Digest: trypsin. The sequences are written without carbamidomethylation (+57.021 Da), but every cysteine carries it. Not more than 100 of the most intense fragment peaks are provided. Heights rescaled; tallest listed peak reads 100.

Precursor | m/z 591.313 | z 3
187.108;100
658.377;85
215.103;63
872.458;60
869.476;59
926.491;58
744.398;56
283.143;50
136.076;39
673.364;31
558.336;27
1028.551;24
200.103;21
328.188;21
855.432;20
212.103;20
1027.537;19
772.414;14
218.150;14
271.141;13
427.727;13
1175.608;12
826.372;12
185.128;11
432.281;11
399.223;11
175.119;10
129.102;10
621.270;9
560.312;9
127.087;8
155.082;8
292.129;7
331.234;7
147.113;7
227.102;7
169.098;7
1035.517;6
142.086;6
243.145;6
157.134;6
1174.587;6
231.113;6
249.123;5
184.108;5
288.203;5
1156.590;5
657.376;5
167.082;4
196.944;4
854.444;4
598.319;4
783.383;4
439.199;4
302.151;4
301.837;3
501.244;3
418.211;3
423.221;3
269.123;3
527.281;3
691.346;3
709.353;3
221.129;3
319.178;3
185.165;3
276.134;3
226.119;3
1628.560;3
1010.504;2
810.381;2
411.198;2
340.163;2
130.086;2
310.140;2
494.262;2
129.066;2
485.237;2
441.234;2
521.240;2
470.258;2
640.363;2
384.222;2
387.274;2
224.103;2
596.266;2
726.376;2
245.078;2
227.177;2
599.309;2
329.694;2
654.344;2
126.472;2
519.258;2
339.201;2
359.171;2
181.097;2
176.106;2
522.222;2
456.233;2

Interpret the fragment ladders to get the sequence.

Precursor (3+) at m/z 591.313: neutral mass 1770.917 Da.

Beginning at water plus a proton (19.018), read the y ions from the C-terminus:
y1 147.113: +128.095 = K
y2 218.150: +71.037 = A
y3 331.234: +113.084 = L/I
y4 432.281: +101.047 = T
y6 658.377: +226.096 = a mass that would fit E + P
y7 772.414: +114.037 = N
y8 869.476: +97.062 = P
y9 926.491: +57.015 = G
y10 1027.537: +101.046 = T
y11 1174.587: +147.050 = F
Gap between the last y ion and the whole peptide (MH+): 597.34 = an open gap

b ladder (N-terminus first), start = proton (1.007):
b2 215.103: +214.096 = a mass that would fit D + V
b3 328.188: +113.085 = L/I
b4 399.223: +71.035 = A
b5 470.258: +71.035 = A
b6 527.281: +57.023 = G
b7 598.319: +71.038 = A

Partial sequence: {214.096}LAAGAFTGPN{226.096}TLAK. I and L are not distinguished.

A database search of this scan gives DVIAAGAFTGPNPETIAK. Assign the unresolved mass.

214.096: DV, 214.095 by calculation
226.096: PE, 226.095 by calculation
Whole peptide: calculated 1770.915 Da, measured 1770.917.

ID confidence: high, 99%
Assignments: 147.113 [y1+]; 218.150 [y2+]; 331.234 [y3+]; 432.281 [y4+]; 658.377 [y6+]; 329.694 [y6++]; 772.414 [y7+]; 869.476 [y8+]; 926.491 [y9+]; 1027.537 [y10+]; 1174.587 [y11+]; 215.103 [b2+]; 328.188 [b3+]; 399.223 [b4+]; 470.258 [b5+]; 527.281 [b6+]; 598.319 [b7+]; 129.102 [y1-H2O+]; 130.086 [y1-NH3+]; 640.363 [y6-H2O+]; 1010.504 [y10-NH3+]; 1156.590 [y11-H2O+]; 187.108 [a2+]; 127.087 [internal GP-CO]; 129.066 [internal AG]; 155.082 [internal GP]; 157.134 [internal IA-CO]; 184.108 [internal PN-CO]; 185.128 [internal IA]; 200.103 [internal AAG]; 212.103 [internal PN]; 221.129 [internal FT-CO]; 227.102 [internal PE]; 231.113 [internal FT-H2O]; 249.123 [internal FT]; 269.123 [internal GPN]; 271.141 [internal AAGA]; 276.134 [internal GAF]; 441.234 [internal PETI]
Further peaks fit a co-eluting peptide: FYQADGNVLR, charge 2, m/z 591.80; its peaks: 175.119 [y1+]; 288.203 [y2+]; 387.274 [y3+]; 439.199 [b3+]; 558.336 [y5+]; 673.364 [y6+]; 744.398 [y7+]; 872.458 [y8+]; 1035.517 [y9+]